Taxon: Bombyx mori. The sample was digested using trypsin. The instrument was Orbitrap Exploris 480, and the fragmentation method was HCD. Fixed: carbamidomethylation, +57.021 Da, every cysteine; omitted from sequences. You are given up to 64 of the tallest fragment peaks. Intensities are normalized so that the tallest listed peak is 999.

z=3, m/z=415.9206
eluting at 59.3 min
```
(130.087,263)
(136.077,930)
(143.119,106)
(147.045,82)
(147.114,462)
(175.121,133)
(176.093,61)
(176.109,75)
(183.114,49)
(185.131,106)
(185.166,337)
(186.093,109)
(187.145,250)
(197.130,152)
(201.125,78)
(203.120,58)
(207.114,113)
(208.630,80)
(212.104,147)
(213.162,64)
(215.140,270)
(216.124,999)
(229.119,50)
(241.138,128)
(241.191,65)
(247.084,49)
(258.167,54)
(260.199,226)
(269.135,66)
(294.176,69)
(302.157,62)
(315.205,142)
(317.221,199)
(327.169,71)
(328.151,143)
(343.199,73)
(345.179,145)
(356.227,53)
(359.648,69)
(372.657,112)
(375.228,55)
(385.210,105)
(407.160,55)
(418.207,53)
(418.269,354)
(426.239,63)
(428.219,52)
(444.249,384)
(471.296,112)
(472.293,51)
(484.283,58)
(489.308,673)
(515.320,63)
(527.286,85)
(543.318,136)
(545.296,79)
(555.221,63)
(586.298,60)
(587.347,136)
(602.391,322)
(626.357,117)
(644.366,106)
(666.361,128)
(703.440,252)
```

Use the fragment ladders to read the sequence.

For precursor m/z 415.9206 and charge 3+: neutral mass 1244.740 Da.

y-ion series, C-terminus onward, starting at 19.018 (water plus a proton):
y1 147.114: +128.096 = K
y2 260.199: +113.085 = L/I
y3 317.221: +57.022 = G
y4 418.269: +101.048 = T
y5 489.308: +71.039 = A
y6 602.391: +113.083 = L/I
y7 703.440: +101.049 = T
MH+ exceeds the last y ion by 542.31, corresponding to an unread stretch

Series: b; read from: N-terminus; start: a proton (1.007):
b 345.179: +344.172 = an unread stretch
b 444.249: +99.070 = V
b 543.318: +99.069 = V
b 644.366: +101.048 = T

These singly charged ions give only part of the sequence: [344.172 Da]VVTLATGLK. Each L may be isoleucine.

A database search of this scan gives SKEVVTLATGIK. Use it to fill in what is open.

344.172 Da is SKE, whose residues add up to 344.170.
The peptide's calculated mass is 1244.734 Da.

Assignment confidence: 0.99
Labelled peaks:
489.308: y(5)
147.114: y(1)
444.249: b(4)
418.269: y(4)
602.391: y(6)
215.140: internal TL
130.087: y(1)-NH3
703.440: y(7)
187.145: internal TL-CO
260.199: y(2)
317.221: y(3)
197.130: internal TL-H2O
345.179: b(3)
328.151: b(3)-NH3
543.318: b(5)
626.357: b(6)-H2O
471.296: y(5)-H2O
185.131: internal LA
644.366: b(6)
201.125: y(4)-NH3^2
343.199: internal LATG
327.169: b(3)-H2O
515.320: a(5)
426.239: b(4)-H2O
229.119: internal EV